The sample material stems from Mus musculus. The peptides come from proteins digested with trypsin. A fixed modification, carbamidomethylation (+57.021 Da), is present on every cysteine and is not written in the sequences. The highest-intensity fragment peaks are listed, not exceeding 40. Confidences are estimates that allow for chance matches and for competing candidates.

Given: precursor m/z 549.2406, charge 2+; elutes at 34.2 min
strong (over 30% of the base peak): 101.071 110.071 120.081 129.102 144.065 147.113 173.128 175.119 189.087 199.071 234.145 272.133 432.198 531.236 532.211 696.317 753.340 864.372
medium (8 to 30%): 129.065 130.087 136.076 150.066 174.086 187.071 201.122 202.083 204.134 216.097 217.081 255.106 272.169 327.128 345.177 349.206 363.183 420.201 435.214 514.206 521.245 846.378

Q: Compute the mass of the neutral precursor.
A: Mass (neutral) 1096.467 Da, computed as (m/z − 1.00728) × 2.

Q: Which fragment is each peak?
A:
147.113	y1
234.145	y2
363.183	y3
696.317	y6
753.340	y7
217.081	b2
129.102	y1-H2O
130.087	y1-NH3
345.177	y3-H2O
531.236	y5-H2O
864.372	y8-NH3
432.198	y8-H2O 2+
199.071	b2-H2O
327.128	b3-H2O
189.087	a2
187.071	int GE
101.071	immonium Q
120.081	immonium F

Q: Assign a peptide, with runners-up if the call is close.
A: DTQGFGEESK
Confidence: 0.99

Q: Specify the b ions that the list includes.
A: b2.

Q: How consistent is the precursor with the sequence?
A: The expected m/z is 549.2409, making the error -0.6 ppm.

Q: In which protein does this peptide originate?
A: Small integral membrane protein 7 (Smim7, Q5RKS2), residues 27 to 36.